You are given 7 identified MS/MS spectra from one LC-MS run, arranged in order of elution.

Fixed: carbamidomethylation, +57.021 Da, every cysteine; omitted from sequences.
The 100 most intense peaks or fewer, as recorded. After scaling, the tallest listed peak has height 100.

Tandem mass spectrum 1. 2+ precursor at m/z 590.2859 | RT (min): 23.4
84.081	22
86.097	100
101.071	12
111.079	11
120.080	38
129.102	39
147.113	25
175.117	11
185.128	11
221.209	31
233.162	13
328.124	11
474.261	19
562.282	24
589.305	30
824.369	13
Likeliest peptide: GALNFDTNEAK
Match confidence: probable, 90%
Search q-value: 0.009
Protein's organism: Streptococcus pneumoniae
Residues the ladder does not order: G1-N4, F5-D6, T7-A10
Fragment matches: y1 (147.113) | y5 (562.282) | y7 (824.369) | y1-H2O (129.102) | a2 (101.071) | internal-AL (185.128) | K-NH3 immonium (84.081) | L/I immonium (86.097) | F immonium (120.080)

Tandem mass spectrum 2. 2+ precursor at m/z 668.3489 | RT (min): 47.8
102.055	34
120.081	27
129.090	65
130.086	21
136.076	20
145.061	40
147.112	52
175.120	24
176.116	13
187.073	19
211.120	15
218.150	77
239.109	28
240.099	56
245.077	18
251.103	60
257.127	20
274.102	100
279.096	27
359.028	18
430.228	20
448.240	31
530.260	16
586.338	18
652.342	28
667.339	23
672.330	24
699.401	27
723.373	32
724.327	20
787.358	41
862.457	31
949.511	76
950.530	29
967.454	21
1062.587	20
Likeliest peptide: SGEISYLRPDAK
Match confidence: confident, 99%
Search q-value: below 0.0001
Protein's organism: Streptococcus pneumoniae
Residues the ladder does not order: S1-G2, S5-Y6, P9-D10
Fragment matches: y1 (147.112) | y2 (218.150) | y4 (430.228) | y5 (586.338) | y6 (699.401) | y8 (949.511) | y9 (1062.587) | b2 (145.061) | b3 (274.102) | y1-NH3 (130.086) | internal-GE (187.073) | internal-SY (251.103) | E immonium (102.055) | Y immonium (136.076)

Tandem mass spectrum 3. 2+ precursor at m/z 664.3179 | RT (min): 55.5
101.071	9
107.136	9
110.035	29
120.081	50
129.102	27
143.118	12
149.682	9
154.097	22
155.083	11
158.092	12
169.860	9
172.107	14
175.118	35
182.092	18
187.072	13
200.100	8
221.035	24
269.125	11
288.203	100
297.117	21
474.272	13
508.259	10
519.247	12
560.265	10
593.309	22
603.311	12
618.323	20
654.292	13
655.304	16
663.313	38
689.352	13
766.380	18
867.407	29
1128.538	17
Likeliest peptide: QAGGFTYEADIR
Match confidence: confident, 99%
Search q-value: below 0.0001
Protein's organism: Streptococcus pneumoniae
Residues the ladder does not order: Q1-A2, G3-F5, A9-D10
Fragment matches: y1 (175.118) | y2 (288.203) | y4 (474.272) | y5 (603.311) | y6 (766.380) | y7 (867.407) | y10 (1128.538) | b2 (200.100) | y1-NH3 (158.092) | b2-H2O (182.092) | b4-NH3 (297.117) | a1 (101.071) | a2 (172.107) | prec-H2O++ (655.304) | internal-AD (187.072) | F immonium (120.081)

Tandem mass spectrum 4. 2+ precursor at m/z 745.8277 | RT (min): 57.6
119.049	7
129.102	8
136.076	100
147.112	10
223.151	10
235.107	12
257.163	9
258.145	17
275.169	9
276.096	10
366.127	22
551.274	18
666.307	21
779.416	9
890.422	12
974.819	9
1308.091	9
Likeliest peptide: SDYAM(ox)QIDFEQK
Match confidence: probable, 90%
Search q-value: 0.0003
Protein's organism: Streptococcus pneumoniae
Residues the ladder does not order: S1-Y3, A4-I7, F9-E10
Fragment matches: y1 (147.112) | y2 (275.169) | y4 (551.274) | y5 (666.307) | b3 (366.127) | y1-H2O (129.102) | y2-NH3 (258.145) | y7-NH3 (890.422) | internal-YA (235.107) | Y immonium (136.076)

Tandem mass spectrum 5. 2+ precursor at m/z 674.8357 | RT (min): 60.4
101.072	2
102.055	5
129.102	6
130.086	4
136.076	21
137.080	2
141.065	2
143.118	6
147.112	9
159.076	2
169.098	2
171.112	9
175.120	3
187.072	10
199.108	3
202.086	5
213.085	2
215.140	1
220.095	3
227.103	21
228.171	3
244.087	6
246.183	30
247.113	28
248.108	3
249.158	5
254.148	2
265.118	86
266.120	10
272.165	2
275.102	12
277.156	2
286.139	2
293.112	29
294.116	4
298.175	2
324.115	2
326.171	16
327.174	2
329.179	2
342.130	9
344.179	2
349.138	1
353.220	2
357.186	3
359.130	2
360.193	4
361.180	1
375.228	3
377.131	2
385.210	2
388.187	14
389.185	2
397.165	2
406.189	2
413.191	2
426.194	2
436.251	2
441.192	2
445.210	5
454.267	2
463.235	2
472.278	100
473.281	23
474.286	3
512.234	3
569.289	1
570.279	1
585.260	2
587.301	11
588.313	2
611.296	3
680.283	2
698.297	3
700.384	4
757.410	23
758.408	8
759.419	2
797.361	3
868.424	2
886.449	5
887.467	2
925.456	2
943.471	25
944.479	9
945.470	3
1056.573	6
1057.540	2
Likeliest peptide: EYLGEGIDPEVK
Match confidence: confident, 99%
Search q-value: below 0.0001
Protein's organism: Streptococcus pneumoniae
Residues the ladder does not order: E1-Y2
Fragment matches: y1 (147.112) | y2 (246.183) | y3 (375.228) | y4 (472.278) | y5 (587.301) | y6 (700.384) | y7 (757.410) | y8 (886.449) | y9 (943.471) | y10 (1056.573) | b2 (293.112) | b3 (406.189) | y1-H2O (129.102) | y1-NH3 (130.086) | y2-H2O (228.171) | y4-H2O (454.267) | y5-H2O (569.289) | y5-NH3 (570.279) | y8-H2O (868.424) | y9-H2O (925.456) | y9-H2O++ (463.235) | b2-H2O (275.102) | b3-H2O (388.187) | b4-H2O (445.210) | a1 (102.055) | a2 (265.118) | internal-LG-CO (143.118) | internal-GE-CO (159.076) | internal-LG (171.112) | internal-GE (187.072) | internal-PE-CO (199.108) | internal-DP (213.085) | internal-PE (227.103) | internal-YL-CO (249.158) | internal-YL (277.156) | internal-GID (286.139) | internal-IDP (326.171) | internal-DPE (342.130) | Y immonium (136.076) | Y immonium iso1 (137.080) | a2 iso1 (266.120) | b2 iso1 (294.116) | internal-IDP iso1 (327.174) | y4 iso1 (473.281) | y4 iso2 (474.286) | y7 iso1 (758.408) | y9 iso1 (944.479)

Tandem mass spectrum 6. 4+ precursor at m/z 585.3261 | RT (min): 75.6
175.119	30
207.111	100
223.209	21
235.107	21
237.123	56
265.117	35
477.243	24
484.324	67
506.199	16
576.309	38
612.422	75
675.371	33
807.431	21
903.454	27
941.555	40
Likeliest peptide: AYTYVKPGLASFVDVDKPVIR
Match confidence: probable, 90%
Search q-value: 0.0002
Protein's organism: Streptococcus pneumoniae
Residues the ladder does not order: A1-Y2, T3-S11, F12-V13, D14-D16, P18-I20
Fragment matches: y1 (175.119) | y4 (484.324) | y5 (612.422) | y8 (941.555) | b2 (235.107) | b11++ (576.309) | a2 (207.111) | internal-YT-CO (237.123) | internal-YT (265.117)

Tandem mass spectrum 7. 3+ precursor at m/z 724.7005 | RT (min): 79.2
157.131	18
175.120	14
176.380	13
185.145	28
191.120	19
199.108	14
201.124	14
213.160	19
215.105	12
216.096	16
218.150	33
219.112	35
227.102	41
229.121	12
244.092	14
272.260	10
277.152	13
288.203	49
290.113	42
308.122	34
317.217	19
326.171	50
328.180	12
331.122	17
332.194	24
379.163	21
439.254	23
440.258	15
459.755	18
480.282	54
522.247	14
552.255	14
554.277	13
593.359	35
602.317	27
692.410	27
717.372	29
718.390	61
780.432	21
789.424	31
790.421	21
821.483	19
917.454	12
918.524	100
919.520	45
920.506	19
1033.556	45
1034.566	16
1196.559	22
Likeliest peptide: GSYAFALVDSQDPEVIYVAK
Match confidence: probable, 90%
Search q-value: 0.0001
Protein's organism: Streptococcus pneumoniae
Residues the ladder does not order: G1-Y3, F5-Q11, E14-V15, A19-K20
Fragment matches: y2 (218.150) | y3 (317.217) | y4 (480.282) | y5 (593.359) | y7 (821.483) | y8 (918.524) | y9 (1033.556) | b3 (308.122) | b4 (379.163) | y2-NH3 (201.124) | b3-H2O (290.113) | internal-PEV (326.171) | internal-DSQ (331.122) | internal-FAL (332.194) | internal-PEVI (439.254) | internal-PEVIY (602.317) | y8 iso1 (919.520) | y9 iso1 (1034.566)

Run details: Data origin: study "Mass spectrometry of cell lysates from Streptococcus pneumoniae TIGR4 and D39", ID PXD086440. Species listed for the study: Streptococcus pneumoniae TIGR4 and Streptococcus pneumoniae D39. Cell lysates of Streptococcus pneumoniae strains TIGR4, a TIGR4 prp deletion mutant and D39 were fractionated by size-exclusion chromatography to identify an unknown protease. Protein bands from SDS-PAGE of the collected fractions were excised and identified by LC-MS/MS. Conditions of this sample: strain: TIGR4; genotype: wild type; material: cell lysate; extract: size-exclusion fractions 4-5, >10 kDa, SDS-PAGE band. Digestion: trypsin. Instrument | Q Exactive HF.